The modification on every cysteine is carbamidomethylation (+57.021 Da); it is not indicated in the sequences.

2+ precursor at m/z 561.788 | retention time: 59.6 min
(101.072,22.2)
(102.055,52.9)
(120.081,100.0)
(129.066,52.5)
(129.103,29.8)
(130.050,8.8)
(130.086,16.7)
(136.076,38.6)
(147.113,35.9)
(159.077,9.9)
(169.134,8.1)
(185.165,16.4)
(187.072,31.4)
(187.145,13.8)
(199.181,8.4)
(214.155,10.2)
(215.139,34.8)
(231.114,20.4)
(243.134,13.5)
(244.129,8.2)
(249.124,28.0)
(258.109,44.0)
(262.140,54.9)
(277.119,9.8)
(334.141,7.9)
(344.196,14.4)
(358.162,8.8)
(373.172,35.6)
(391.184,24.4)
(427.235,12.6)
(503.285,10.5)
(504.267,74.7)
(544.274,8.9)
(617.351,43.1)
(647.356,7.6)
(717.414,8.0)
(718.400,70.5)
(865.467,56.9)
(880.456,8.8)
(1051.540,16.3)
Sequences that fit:
#1 AGEFTILEDK, probability 99%
PTMs: none; Explained intensity: 85%; Bonds covered: 9 of 9; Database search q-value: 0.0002; Source protein: Radical SAM superfamily lipoprotein (CD630_22270, Q186B3)
Assignments:
- y1, 147.11
- y2, 262.14
- y3, 391.18
- y4, 504.27
- y5, 617.35
- y6, 718.40
- y7, 865.47
- y9, 1051.54
- b2, 129.07
- b3, 258.11
- y1-H2O, 129.10
- y1-NH3, 130.09
- y2-H2O, 244.13
- y3-H2O, 373.17
- a2, 101.07
- GE-CO internal, 159.08
- GE internal, 187.07
- TI-CO internal, 187.15
- TI internal, 215.14
- FT-H2O internal, 231.11
- LE internal, 243.13
- FT internal, 249.12
- EF internal, 277.12
- GEF internal, 334.14
- LED internal, 358.16
- immonium E, 102.06
- immonium F, 120.08

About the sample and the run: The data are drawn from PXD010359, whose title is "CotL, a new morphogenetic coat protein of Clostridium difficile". Derived from Clostridioides difficile 630. Sample details: strain: 630; material: spores; extract: total spore proteins, urea 8 M. Digestion: trypsin. Setup: Q Exactive HF, HCD.